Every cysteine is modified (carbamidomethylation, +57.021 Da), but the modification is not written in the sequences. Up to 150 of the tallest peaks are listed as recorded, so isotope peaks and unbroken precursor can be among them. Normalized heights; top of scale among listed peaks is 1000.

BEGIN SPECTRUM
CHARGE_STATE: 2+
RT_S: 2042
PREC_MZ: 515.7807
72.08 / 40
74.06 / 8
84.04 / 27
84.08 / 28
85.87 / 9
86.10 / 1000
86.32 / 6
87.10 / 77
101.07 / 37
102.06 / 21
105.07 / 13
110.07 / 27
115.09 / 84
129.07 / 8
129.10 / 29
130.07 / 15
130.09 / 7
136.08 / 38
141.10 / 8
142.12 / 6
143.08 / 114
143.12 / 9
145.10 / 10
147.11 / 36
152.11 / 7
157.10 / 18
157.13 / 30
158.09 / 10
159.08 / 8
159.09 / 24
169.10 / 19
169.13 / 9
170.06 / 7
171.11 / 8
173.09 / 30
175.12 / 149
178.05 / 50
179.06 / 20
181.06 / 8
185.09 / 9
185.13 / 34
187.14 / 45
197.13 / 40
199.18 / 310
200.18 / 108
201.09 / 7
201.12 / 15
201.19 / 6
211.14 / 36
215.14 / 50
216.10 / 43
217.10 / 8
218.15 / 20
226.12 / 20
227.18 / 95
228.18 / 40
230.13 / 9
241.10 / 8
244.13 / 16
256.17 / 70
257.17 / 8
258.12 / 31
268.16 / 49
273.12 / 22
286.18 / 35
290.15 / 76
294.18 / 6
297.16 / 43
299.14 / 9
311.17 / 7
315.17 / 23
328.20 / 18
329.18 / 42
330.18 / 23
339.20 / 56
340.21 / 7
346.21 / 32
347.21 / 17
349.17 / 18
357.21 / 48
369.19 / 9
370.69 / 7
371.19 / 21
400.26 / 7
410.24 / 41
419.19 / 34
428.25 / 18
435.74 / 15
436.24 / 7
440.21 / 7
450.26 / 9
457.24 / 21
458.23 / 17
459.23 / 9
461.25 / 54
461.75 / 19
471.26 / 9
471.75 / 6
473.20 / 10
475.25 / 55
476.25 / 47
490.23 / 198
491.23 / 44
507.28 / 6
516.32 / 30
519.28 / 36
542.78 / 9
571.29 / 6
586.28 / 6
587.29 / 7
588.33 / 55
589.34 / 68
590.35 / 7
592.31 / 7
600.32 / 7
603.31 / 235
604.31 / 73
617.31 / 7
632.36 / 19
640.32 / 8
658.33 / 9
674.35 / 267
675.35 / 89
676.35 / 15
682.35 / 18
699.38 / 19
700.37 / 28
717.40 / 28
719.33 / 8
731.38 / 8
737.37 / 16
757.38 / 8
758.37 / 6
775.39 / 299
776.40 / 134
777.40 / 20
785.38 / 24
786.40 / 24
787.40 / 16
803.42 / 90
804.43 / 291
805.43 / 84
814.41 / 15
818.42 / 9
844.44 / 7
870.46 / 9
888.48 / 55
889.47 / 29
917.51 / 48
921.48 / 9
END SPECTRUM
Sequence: AALTAIAEDR, secure, 99%
Modified residues: none
Chemical formula: C43H75N13O16
Precursor error: +1.3 ppm
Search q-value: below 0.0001
Protein match: Ribonuclease D (RAM_13420, A0A9R0U7Z0)
Peak identities: imm(L/I) at 86.10; y7+ at 775.39; y6+ at 674.35; y5+ at 603.31; y4+ at 490.23; y1+ at 175.12; y7+ iso1 at 776.40; b2+ at 143.08; y6+ iso1 at 675.35; a2+ at 115.09; imm(L/I) iso1 at 87.10; y2+ at 290.15; y5+ iso1 at 604.31; b3+ at 256.17; b4-H2O+ at 339.20; y8+ at 888.48; int. LT at 215.14; int. ALT-H2O at 268.16; b4+ at 357.21; int. LT-CO at 187.14; y4+ iso1 at 491.23; b5-H2O+ at 410.24; int. LT-H2O at 197.13; int. ALT at 286.18; int. AL at 185.13; y3+ at 419.19; int. TA at 173.09; int. AL-CO at 157.13; imm(E-H2O) at 84.04; y2-NH3+ at 273.12; imm(E) at 102.06; y7+ iso2 at 777.40; b5+ at 428.25; y8-H2O++ at 435.74; y6+ iso2 at 676.35; int. TA-CO at 145.10; y4-NH3+ at 473.20; y1-NH3+ at 158.09; y9-H2O++ at 471.26; y8-H2O+ at 870.46; y7-H2O+ at 757.38; imm(T) at 74.06; b3+ iso1 at 257.17; b4-H2O+ iso1 at 340.21; int. AE at 201.09; a5+ at 400.26; y8-H2O++ iso1 at 436.24; y7-NH3+ at 758.37; y5-NH3+ at 586.28
Probably mixed in: LLSQLEQAK (2+), giving y1+ at 147.11; y2+ at 218.15; b2+ at 227.18; y3+ at 346.21; y4+ at 475.25; y5+ at 588.33; y7+ at 803.42

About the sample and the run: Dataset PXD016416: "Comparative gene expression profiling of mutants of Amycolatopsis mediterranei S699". Organism: Amycolatopsis mediterranei S699. Recorded for this sample: material: cells. The proteins had been digested by trypsin. Data acquired on Q Exactive.